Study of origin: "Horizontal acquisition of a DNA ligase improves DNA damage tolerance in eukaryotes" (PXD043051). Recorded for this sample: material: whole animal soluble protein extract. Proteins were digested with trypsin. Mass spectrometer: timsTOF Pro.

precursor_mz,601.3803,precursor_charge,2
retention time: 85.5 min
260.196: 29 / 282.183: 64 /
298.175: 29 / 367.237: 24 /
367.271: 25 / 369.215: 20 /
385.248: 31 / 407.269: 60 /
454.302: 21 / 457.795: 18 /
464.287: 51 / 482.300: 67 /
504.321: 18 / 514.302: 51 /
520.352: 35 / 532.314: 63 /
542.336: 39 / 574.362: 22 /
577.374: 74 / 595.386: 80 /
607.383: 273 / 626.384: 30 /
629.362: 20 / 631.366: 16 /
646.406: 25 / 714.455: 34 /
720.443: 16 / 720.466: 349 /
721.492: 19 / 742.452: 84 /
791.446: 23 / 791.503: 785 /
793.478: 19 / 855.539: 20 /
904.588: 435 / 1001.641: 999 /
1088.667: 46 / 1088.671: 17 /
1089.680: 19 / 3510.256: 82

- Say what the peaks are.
  260.196 is y2 | 282.183 is PLA internal | 298.175 is b3 | 369.215 is SPLA internal | 385.248 is LALS internal | 407.269 is y3 | 454.302 is a5 | 464.287 is b5-H2O | 482.300 is b5 | 520.352 is y4 | 577.374 is b6-H2O | 595.386 is b6 | 607.383 is y5 | 720.466 is y6 | 791.503 is y7 | 904.588 is y8 | 1001.641 is y9 | 1088.671 is y10 | 1089.680 is y10 13C

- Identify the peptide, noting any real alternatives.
  LSPLALSLFIK
Assignment confidence: 0.99